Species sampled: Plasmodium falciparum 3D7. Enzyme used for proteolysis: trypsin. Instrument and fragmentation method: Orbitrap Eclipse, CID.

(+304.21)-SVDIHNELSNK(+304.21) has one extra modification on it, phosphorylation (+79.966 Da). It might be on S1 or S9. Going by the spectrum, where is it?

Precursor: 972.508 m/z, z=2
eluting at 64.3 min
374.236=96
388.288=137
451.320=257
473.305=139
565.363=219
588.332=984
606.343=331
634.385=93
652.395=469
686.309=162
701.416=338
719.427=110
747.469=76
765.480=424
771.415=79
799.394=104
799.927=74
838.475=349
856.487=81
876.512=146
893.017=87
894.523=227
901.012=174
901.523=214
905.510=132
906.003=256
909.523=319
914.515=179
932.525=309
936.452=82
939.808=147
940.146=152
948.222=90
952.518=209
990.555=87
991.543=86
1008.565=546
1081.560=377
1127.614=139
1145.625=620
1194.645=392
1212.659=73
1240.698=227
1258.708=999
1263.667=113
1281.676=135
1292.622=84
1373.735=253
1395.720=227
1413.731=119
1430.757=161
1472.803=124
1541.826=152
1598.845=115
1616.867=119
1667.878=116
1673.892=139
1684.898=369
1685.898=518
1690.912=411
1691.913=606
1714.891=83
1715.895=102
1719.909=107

Supporting ion data: y6 at 1008.565, y7 at 1145.625 and y8 at 1258.708. Fit: S1, not S9. Localized to S1: (+304.21)-S(+79.97)VDIHNELSNK(+304.21).

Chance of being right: 99%
What each peak is: 451.32 is y1 | 565.36 is y2 | 652.40 is y3 | 765.48 is y4 | 894.52 is y5 | 1008.57 is y6 | 1145.63 is y7 | 1258.71 is y8 | 1373.74 is y9 | 1472.80 is y10 | 686.31 is b3 | 799.39 is b4 | 936.45 is b5 | 1292.62 is b8 | 634.39 is y3-H2O | 747.47 is y4-H2O | 876.51 is y5-H2O | 990.56 is y6-H2O | 991.54 is y6-NH3 | 1127.61 is y7-H2O | 1240.70 is y8-H2O | 473.31 is b2-H3PO4 | 588.33 is b3-H3PO4 | 701.42 is b4-H3PO4 | 838.48 is b5-H3PO4 | 952.52 is b6-H3PO4 | 1081.56 is b7-H3PO4 | 1194.65 is b8-H3PO4 | 1281.68 is b9-H3PO4 | 1395.72 is b10-H3PO4